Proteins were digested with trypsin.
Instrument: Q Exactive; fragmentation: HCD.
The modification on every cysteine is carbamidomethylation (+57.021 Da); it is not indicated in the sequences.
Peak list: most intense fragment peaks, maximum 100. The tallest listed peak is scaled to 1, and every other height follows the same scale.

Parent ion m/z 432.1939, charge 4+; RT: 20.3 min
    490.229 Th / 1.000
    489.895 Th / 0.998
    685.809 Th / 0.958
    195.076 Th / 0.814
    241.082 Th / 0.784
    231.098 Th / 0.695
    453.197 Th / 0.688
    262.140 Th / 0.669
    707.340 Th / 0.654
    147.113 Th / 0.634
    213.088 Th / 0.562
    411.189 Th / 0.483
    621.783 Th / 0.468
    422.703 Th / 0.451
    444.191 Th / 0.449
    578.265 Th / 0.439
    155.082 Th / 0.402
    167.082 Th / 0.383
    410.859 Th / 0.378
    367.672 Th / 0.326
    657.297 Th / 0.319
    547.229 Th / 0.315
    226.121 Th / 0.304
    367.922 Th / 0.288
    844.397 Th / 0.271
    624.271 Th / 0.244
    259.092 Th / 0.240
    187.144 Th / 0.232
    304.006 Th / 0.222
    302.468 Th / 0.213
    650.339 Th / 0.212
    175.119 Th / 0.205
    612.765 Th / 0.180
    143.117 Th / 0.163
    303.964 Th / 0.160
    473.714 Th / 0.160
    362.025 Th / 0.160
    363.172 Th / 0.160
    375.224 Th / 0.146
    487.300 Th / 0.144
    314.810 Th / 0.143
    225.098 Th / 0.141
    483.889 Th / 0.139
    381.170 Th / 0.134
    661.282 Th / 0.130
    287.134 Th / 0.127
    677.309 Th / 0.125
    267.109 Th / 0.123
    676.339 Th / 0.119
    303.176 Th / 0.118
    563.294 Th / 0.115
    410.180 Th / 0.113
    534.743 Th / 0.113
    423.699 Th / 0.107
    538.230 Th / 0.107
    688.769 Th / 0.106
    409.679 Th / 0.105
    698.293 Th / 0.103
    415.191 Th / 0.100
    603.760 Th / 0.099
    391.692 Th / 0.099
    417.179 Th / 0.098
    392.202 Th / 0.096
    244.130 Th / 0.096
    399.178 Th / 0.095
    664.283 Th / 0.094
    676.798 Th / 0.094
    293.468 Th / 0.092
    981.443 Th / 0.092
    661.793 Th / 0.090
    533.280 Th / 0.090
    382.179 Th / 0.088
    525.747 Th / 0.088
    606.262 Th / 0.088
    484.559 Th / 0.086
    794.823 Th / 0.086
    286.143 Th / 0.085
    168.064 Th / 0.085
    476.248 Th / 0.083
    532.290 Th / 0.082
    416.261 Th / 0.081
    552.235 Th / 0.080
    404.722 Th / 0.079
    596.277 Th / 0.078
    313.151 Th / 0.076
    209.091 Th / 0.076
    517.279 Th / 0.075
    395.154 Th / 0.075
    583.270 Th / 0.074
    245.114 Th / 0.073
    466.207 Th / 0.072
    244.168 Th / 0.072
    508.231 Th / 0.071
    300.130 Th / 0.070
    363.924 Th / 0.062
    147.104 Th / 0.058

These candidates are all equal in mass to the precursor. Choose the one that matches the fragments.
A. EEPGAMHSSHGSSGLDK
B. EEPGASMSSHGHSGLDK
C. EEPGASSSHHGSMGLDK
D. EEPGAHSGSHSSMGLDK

C, which is EEPGASSSHHGSMGLDK. Per candidate, the matched b and y ions number 8 for A, 10 for B, 13 for C and 9 for D.

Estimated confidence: 99%
Peak identities:
147.113: y1 +K
262.140: y2 +D
375.224: y3 +L
707.340: y7
844.397: y8 +H
422.703: y8^2+
534.743: y10^2+ +SH
578.265: y11^2+ +S
621.783: y12^2+ +S
657.297: y13^2+ +A
685.809: y14^2+ +G
489.895: y15^3+ +P
367.672: y15^4+
259.092: b2 +EE
244.130: y2-H2O
245.114: y2-NH3
525.747: y10-H2O^2+
676.798: y14-H2O^2+
241.082: b2-H2O
395.154: b4-H2O
231.098: a2
155.082: int PG
225.098: int SH
313.151: int PGAS
417.179: int MGLD
367.922: y15^4+ isotope
490.229: y15^3+ isotope